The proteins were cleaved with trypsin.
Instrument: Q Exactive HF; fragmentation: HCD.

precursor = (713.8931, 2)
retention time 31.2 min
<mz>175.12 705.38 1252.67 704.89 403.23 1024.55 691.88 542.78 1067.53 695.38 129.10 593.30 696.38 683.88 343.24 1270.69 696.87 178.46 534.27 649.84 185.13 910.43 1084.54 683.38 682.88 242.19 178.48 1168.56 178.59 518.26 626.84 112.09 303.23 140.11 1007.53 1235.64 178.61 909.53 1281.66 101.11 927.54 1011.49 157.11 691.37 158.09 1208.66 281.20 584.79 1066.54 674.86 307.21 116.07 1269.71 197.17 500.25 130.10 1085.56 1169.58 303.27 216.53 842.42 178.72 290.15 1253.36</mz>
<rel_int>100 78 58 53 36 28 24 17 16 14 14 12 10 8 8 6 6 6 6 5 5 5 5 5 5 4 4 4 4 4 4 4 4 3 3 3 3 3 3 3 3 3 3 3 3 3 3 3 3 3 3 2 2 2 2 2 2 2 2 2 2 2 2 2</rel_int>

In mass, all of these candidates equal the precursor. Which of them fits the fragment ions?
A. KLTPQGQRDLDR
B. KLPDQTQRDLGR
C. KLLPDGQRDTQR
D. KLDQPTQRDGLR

Option: A; peptide: KLTPQGQRDLDR.

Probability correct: 99%
Marked peaks: y1 (175.12) | parent-NH3++ (705.38) | b11 (1252.67) | parent-H2O++ (704.89) | y3 (403.23) | b9 (1024.55) | y9++ (542.78) | y9-NH3 (1067.53) | y10++ (593.30) | b3 (343.24) | y9-NH3++ (534.27) | y11++ (649.84) | y9 (1084.54) | b2 (242.19) | y10-NH3 (1168.56) | y4 (518.26) | b11++ (626.84) | immonium R-NH3 (112.09) | b9-NH3 (1007.53) | b11-NH3 (1235.64) | b8 (909.53) | y11-NH3 (1281.66) | a1 (101.11) | y1-H2O (157.11) | y1-NH3 (158.09) | y10-NH3++ (584.79) | y9-H2O (1066.54) | y4-H2O (500.25) | y7-NH3 (842.42) | y2 (290.15)